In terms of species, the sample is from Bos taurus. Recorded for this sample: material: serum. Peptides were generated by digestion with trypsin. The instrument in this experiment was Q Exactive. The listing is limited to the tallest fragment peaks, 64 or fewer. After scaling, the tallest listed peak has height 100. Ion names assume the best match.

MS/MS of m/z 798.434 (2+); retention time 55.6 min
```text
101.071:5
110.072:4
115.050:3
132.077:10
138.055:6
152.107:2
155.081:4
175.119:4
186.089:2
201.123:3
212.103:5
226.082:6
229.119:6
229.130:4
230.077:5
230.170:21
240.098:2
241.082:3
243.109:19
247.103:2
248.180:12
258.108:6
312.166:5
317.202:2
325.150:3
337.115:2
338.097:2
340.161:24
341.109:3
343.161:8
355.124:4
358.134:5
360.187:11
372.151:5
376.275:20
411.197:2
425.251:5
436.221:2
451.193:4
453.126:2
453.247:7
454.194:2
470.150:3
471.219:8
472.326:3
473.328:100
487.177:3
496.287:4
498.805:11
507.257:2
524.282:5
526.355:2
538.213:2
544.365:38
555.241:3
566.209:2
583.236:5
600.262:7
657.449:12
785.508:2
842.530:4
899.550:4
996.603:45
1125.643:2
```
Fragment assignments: 376.275 -> y1 | 473.328 -> y2 | 544.365 -> y3 | 657.449 -> y4 | 785.508 -> y5 | 842.530 -> y6 | 899.550 -> y7 | 996.603 -> y8 | 498.805 -> y8 2+ | 1125.643 -> y9 | 229.119 -> b2 | 343.161 -> b3 | 471.219 -> b4 | 600.262 -> b5 | 526.355 -> y3-H2O | 325.150 -> b3-H2O | 454.194 -> b4-NH3 | 583.236 -> b5-NH3 | 201.123 -> a2 | 115.050 -> internal GG | 155.081 -> internal PG | 186.089 -> internal GQ | 212.103 -> internal PGG | 230.077 -> internal DN | 240.098 -> internal QE-H2O | 243.109 -> internal NQ | 258.108 -> internal QE | 340.161 -> internal PGGQ | 358.134 -> internal DNQ | 372.151 -> internal NQE | 453.247 -> internal PGGQI | 487.177 -> internal DNQE | 524.282 -> internal PGGQIA | 101.071 -> imm Q | 230.170 -> whole tag
Peptide matches: {"LDNQEPGGQIAPK[TMT6plex]": "99%"}
Modified residues: a TMT 6/10/11-plex tag on K13; Matched intensity: 77%; Backbone bonds with an ion: 11 of 12; Protein: Alpha-2-antiplasmin (SERPINF2, P28800); Location: 53-65; Measured neutral mass: 1594.853 Da; Order not shown by the fragments: L1-D2